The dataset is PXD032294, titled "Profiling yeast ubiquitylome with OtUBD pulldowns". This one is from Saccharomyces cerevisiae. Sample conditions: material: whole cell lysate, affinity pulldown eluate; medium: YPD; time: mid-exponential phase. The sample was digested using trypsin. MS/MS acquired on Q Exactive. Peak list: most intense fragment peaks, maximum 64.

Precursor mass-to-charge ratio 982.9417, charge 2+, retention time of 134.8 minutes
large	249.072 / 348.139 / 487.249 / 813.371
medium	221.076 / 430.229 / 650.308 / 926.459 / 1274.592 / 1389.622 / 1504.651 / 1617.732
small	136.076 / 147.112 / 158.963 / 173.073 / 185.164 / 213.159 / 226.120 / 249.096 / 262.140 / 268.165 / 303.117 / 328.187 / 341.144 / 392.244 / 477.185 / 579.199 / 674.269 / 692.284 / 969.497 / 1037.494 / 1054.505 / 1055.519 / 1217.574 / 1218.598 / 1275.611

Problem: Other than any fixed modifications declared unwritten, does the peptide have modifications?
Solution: Yes. Modification entry: methylthio (MMTS) blocking on C2.

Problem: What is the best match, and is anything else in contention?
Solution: VC(mmts)VLDDGYQIYYGPADK
How sure: confident, 99%

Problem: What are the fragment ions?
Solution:
147.112  y(1)
262.140  y(2)
430.229  y(4)
487.249  y(5)
650.308  y(6)
813.371  y(7)
926.459  y(8)
1054.505  y(9)
1217.574  y(10)
1274.592  y(11)
1389.622  y(12)
1504.651  y(13)
1617.732  y(14)
249.072  b(2)
348.139  b(3)
1037.494  y(9)-NH3
221.076  a(2)
185.164  int. VL-CO
213.159  int. VL
226.120  int. GPA
328.187  int. VLD
341.144  int. GPAD
136.076  immonium Y

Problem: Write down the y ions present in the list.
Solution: y1, y2, y4, y5, y6, y7, y8, y9, y10, y11, y12, y13 and y14.

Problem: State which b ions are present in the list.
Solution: b2 and b3.

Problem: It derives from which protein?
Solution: Pleiotropic ABC efflux transporter of multiple drugs (PDR5, P33302), residues 380 to 396.

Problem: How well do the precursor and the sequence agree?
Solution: Taking 982.9421 as the calculated m/z, the error equals -0.4 ppm.